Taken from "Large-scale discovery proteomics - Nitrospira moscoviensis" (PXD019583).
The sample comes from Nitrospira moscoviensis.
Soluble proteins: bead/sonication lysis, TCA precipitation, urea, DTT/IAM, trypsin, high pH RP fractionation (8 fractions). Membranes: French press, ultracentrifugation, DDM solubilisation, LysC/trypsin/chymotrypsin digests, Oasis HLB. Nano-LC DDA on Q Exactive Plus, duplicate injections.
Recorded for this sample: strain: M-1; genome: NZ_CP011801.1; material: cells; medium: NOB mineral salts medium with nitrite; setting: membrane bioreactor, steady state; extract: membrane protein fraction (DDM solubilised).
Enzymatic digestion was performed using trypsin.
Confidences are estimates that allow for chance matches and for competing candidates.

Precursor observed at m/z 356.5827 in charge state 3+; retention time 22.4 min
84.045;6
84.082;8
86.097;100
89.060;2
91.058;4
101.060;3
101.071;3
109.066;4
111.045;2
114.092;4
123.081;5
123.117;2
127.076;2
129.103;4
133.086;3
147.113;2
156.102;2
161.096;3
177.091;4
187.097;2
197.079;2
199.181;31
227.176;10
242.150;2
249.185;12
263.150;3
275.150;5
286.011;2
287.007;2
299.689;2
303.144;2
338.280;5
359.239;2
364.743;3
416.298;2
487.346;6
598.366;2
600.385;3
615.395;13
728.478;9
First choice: LLILQALRK, 0.99
Modifications: none
Bonds covered: 5 of 8
Protein match: Uncharacterized protein (NITMOv2_1004, A0A0K2G8Z6)
Location: 487-495
Neutral mass: 1066.726 Da
Residues the ladder does not order: Q5-A6, L7-R8
Interpreted peaks:
mz,ion
84.045,imm(Q-NH3)
84.082,imm(K-NH3)
86.097,imm(L/I)
101.071,imm(Q)
129.103,y1-H2O+
147.113,y1+
199.181,a2+
227.176,b2+
242.150,LQ internal
299.689,y5-NH3++
364.743,y6++
416.298,y3+
598.366,y5-NH3+
615.395,y5+
728.478,y6+